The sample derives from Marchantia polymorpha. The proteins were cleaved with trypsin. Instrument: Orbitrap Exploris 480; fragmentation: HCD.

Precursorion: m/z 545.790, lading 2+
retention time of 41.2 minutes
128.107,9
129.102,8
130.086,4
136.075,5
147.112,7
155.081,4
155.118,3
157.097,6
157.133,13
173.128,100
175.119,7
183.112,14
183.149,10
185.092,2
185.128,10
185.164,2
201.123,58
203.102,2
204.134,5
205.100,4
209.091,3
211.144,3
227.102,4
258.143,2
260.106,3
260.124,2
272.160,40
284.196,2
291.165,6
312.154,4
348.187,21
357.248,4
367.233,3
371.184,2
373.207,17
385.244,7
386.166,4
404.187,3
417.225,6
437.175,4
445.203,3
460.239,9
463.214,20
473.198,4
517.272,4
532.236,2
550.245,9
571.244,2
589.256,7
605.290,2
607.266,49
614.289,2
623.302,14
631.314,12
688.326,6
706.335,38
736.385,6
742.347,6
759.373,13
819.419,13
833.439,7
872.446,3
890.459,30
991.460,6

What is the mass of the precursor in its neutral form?
Mass (neutral) 1089.565 Da, computed as (m/z − 1.00728) × 2.

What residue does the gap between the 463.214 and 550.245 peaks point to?
The gap comes to 87.031. The residue that fits is serine (S), residue mass 87.032.

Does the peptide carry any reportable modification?
Yes, the following: deamidation on N8.

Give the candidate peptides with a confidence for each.
TVALVGSN(+0.98)GSGK (0.99)

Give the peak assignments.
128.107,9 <none>
129.102,8 <y1-H2O>
130.086,4 <y1-NH3>
136.075,5 <none>
147.112,7 <y1>
155.081,4 <none>
155.118,3 <none>
157.097,6 <int. VG>
157.133,13 <int. AL-CO>
173.128,100 <a2>
175.119,7 <none>
183.112,14 <b2-H2O>
183.149,10 <none>
185.092,2 <none>
185.128,10 <int. AL>
185.164,2 <none>
201.123,58 <b2>
203.102,2 <none>
204.134,5 <y2>
205.100,4 <none>
209.091,3 <none>
211.144,3 <none>
227.102,4 <none>
258.143,2 <none>
260.106,3 <none>
260.124,2 <none>
272.160,40 <b3>
284.196,2 <int. VAL>
291.165,6 <y3>
312.154,4 <none>
348.187,21 <y4>
357.248,4 <a4>
367.233,3 <b4-H2O>
371.184,2 <none>
373.207,17 <none>
385.244,7 <b4>
386.166,4 <none>
404.187,3 <none>
417.225,6 <none>
437.175,4 <none>
445.203,3 <y5-H2O>
460.239,9 <none>
463.214,20 <y5>
473.198,4 <none>
517.272,4 <none>
532.236,2 <y6-H2O>
550.245,9 <y6>
571.244,2 <none>
589.256,7 <y7-H2O>
605.290,2 <none>
607.266,49 <y7>
614.289,2 <none>
623.302,14 <none>
631.314,12 <none>
688.326,6 <y8-H2O>
706.335,38 <y8>
736.385,6 <none>
742.347,6 <none>
759.373,13 <none>
819.419,13 <y9>
833.439,7 <none>
872.446,3 <y10-H2O>
890.459,30 <y10>
991.460,6 <none>